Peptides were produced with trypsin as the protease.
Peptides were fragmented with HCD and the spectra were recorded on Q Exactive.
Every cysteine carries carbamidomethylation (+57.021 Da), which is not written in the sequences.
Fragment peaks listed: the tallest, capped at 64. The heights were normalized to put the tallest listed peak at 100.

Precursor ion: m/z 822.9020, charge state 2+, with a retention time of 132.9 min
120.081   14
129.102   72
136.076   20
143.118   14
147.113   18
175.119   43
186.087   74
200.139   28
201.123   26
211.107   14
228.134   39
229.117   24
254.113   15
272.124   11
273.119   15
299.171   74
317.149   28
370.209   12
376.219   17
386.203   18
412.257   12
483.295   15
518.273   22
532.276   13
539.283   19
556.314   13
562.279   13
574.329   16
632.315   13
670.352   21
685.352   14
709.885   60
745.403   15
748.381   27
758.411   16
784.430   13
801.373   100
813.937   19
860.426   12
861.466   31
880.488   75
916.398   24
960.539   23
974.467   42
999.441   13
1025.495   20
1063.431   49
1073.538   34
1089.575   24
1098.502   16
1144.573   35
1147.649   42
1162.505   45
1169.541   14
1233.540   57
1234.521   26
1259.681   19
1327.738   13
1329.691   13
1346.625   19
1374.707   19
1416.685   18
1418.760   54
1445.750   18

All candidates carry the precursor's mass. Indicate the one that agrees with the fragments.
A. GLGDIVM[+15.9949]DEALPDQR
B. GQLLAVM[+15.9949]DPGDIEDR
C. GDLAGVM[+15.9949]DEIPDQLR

It's B: GQLLAVM[+15.9949]DPGDIEDR.

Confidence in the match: near certain, 99%
Ion assignments: 801.373 [y7]; 299.171 [b3]; 186.087 [b2]; 1233.540 [y11]; 1063.431 [y9]; 1162.505 [y10]; 175.119 [y1]; 916.398 [y8]; 1346.625 [y12]; 1098.502 [y10-64]; 483.295 [b5]; 273.119 [y2-17]; 1169.541 [y11-64]; 532.276 [y4]; 999.441 [y9-64]; 412.257 [b4]
Another precursor seems to contribute: AKADGLEVLSVADASAK [z=2] - 147.113 [y1]; 200.139 [b2]; 376.219 [y4]; 386.203 [b4]; 562.279 [y6]; 685.352 [b7]; 748.381 [y8]; 861.466 [y9]; 960.539 [y10]; 1089.575 [y11]; 1259.681 [y13]; 1374.707 [y14]; 1445.750 [y15]